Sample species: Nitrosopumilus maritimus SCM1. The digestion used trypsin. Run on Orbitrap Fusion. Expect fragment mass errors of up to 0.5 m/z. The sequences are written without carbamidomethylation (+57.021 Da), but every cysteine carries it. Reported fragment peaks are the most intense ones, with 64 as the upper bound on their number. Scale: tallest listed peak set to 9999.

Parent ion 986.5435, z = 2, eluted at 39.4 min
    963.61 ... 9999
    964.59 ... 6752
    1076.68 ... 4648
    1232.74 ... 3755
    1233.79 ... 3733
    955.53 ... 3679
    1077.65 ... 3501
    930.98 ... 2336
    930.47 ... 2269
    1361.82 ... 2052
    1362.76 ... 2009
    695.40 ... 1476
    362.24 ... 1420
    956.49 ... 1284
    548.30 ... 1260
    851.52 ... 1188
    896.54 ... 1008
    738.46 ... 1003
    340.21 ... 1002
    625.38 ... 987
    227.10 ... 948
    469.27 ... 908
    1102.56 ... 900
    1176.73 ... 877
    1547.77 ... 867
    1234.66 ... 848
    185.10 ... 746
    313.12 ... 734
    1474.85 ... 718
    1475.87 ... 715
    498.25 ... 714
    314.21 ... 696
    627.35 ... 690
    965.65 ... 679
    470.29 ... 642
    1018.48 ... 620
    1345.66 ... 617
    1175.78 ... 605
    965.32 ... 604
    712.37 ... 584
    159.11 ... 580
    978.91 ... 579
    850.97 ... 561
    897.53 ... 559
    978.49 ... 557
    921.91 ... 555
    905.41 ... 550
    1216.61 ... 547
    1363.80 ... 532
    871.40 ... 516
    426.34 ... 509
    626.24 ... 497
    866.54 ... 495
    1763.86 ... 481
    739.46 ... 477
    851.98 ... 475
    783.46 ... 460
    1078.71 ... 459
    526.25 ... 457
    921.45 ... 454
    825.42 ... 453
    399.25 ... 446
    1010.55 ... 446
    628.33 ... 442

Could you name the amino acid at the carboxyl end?
Arginine [R].

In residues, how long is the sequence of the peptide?
Length: 19 residues.

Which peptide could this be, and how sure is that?
IASPELEGVLPGSTLYVAR (secure)

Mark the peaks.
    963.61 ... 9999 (y9)
    964.59 ... 6752 (y9+i)
    1076.68 ... 4648 (y10)
    1232.74 ... 3755 (y12)
    1233.79 ... 3733 (n/a)
    955.53 ... 3679 (n/a)
    1077.65 ... 3501 (y10+i)
    930.98 ... 2336 (n/a)
    930.47 ... 2269 (y18^2)
    1361.82 ... 2052 (y13)
    1362.76 ... 2009 (y13+i)
    695.40 ... 1476 (n/a)
    362.24 ... 1420 (n/a)
    956.49 ... 1284 (n/a)
    548.30 ... 1260 (n/a)
    851.52 ... 1188 (n/a)
    896.54 ... 1008 (b9)
    738.46 ... 1003 (n/a)
    340.21 ... 1002 (n/a)
    625.38 ... 987 (n/a)
    227.10 ... 948 (n/a)
    469.27 ... 908 (n/a)
    1102.56 ... 900 (n/a)
    1176.73 ... 877 (n/a)
    1547.77 ... 867 (n/a)
    1234.66 ... 848 (n/a)
    185.10 ... 746 (b2)
    313.12 ... 734 (n/a)
    1474.85 ... 718 (y14)
    1475.87 ... 715 (y14+i)
    498.25 ... 714 (b5)
    314.21 ... 696 (n/a)
    627.35 ... 690 (n/a)
    965.65 ... 679 (n/a)
    470.29 ... 642 (n/a)
    1018.48 ... 620 (n/a)
    1345.66 ... 617 (n/a)
    1175.78 ... 605 (y11)
    965.32 ... 604 (n/a)
    712.37 ... 584 (a7)
    159.11 ... 580 (n/a)
    978.91 ... 579 (n/a)
    850.97 ... 561 (y16^2)
    897.53 ... 559 (b9+i)
    978.49 ... 557 (n/a)
    921.91 ... 555 (n/a)
    905.41 ... 550 (n/a)
    1216.61 ... 547 (n/a)
    1363.80 ... 532 (n/a)
    871.40 ... 516 (n/a)
    426.34 ... 509 (n/a)
    626.24 ... 497 (n/a)
    866.54 ... 495 (y8)
    1763.86 ... 481 (n/a)
    739.46 ... 477 (n/a)
    851.98 ... 475 (n/a)
    783.46 ... 460 (n/a)
    1078.71 ... 459 (n/a)
    526.25 ... 457 (n/a)
    921.45 ... 454 (n/a)
    825.42 ... 453 (n/a)
    399.25 ... 446 (n/a)
    1010.55 ... 446 (n/a)
    628.33 ... 442 (n/a)

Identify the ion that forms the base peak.
m/z 963.61 is identified as y9, representing the last 9 residues (PGSTLYVAR), charge 1+.

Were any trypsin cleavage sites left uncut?
It has none.

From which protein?
Probable translation initiation factor IF-2 (infB, A9A2Z7), residues 310 to 328.